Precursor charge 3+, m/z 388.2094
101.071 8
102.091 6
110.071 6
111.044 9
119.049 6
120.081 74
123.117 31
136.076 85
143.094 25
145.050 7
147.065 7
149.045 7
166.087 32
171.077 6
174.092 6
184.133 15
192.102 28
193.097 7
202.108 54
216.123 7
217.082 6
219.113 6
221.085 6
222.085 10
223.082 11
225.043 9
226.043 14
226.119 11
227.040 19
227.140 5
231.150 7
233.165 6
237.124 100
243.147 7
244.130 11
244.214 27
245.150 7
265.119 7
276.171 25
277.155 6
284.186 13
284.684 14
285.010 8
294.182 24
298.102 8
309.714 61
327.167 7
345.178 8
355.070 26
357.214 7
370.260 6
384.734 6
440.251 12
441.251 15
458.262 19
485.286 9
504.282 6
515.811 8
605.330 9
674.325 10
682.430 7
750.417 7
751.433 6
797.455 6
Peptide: TYTDKLFKF
Estimated confidence: very strong
Calculated mass: 1161.6070 Da; Error: -0.5 ppm; Bonds covered: 6 of 8; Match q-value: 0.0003; Protein match: Cartilage acidic protein 1 (CRTAC1, Q9NQ79); Location: 144-152; Protein's organism: Homo sapiens; Neutral mass: 1161.606 Da; Residues the ladder does not order: T1-Y2, K5-L6
Matched peaks: [(120.08, "imm F"), (136.08, "imm Y"), (166.09, "y1"), (237.12, "a2"), (265.12, "b2"), (276.17, "y2-H2O"), (277.16, "y2-NH3"), (294.18, "y2"), (327.17, "int TDK-H2O"), (345.18, "int TDK"), (357.21, "int DKL"), (441.25, "y3"), (458.26, "int TDKL"), (504.28, "int DKLF"), (682.43, "y5"), (797.46, "y6")]

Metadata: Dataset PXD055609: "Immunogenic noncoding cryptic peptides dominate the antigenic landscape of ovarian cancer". Species of origin: Homo sapiens. The study asks whether HLA class I presents immunogenic cryptic peptides from noncoding genomic regions in ovarian cancer. HLA-I immunopeptidomics combined with RNA sequencing was applied to five metastatic ovarian tumors, and prioritized cryptic peptides were tested for stimulation of autologous CD8+ T cells. Sample details: clinical group: metastatic ovarian cancer; extract: HLA class I immunopeptidome. No protease was used to prepare these peptides. Run on Orbitrap Eclipse, fragmented with HCD.